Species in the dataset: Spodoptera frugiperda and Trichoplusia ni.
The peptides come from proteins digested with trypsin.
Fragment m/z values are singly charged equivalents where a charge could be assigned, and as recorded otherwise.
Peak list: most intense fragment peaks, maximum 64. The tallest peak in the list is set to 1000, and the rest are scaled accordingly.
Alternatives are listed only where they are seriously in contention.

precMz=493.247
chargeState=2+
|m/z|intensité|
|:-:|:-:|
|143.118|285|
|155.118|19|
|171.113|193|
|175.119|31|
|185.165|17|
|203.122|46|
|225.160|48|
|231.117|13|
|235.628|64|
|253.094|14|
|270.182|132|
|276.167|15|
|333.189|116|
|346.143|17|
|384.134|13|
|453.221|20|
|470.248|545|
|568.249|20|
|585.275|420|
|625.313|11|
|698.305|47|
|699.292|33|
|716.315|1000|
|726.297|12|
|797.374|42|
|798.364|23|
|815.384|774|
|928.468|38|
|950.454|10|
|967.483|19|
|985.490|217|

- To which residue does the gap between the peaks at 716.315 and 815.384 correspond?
  The residue mass of valine (V) is 99.068, which matches the gap of 99.069.

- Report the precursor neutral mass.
  Result 984.479 Da; calc: (m/z − 1.00728) × 2.

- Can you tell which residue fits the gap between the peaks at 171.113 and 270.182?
  Peak-to-peak difference 99.069; matches valine (V), residue mass 99.068.

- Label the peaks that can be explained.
  143.118  a2
171.113  b2
175.119  y1
203.122  int(VM-CO)
231.117  int(VM)
235.628  y4^2
253.094  int(DH)
270.182  b3
276.167  y2
333.189  y3
346.143  int(VMD)
384.134  int(MDH)
453.221  y4-NH3
470.248  y4
568.249  y5-NH3
585.275  y5
698.305  y6-H2O
699.292  y6-NH3
716.315  y6
797.374  y7-H2O
798.364  y7-NH3
815.384  y7
928.468  y8
985.490  precursor

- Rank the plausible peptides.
  1. GLVMDHGTR (almost certain)